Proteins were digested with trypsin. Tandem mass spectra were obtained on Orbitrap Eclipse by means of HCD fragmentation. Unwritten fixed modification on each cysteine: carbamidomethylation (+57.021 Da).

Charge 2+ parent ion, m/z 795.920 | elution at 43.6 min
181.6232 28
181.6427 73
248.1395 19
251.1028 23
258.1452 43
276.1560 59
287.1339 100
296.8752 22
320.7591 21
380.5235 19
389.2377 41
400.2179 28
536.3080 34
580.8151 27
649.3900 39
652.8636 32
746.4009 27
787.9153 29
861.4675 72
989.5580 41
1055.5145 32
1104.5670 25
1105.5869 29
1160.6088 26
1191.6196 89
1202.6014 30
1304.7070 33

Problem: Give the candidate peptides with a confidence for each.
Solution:
* TGQLSDKPDIFLEK, 99%

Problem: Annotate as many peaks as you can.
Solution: 276.1560 = y2; 389.2377 = y3; 536.3080 = y4; 649.3900 = y5; 861.4675 = y7; 989.5580 = y8; 1191.6196 = y10; 1304.7070 = y11; 652.8636 = y11^2+; 287.1339 = b3; 400.2179 = b4; 1202.6014 = b11; 258.1452 = y2-H2O; 746.4009 = y6-H2O

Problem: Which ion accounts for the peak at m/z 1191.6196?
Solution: m/z 1191.6196, ion y10, the last 10 residues (SDKPDIFLEK), charge 1+.

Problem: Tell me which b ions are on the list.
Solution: b3, b4 and b11.

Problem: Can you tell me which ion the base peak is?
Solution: The peak at m/z 287.1339 is the ion b3, which here means the first 3 residues (TGQ), charge 1+.

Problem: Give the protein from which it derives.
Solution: Vacuolar transporter chaperone complex subunit 2 (VTC2, P43585), residues 309 to 322.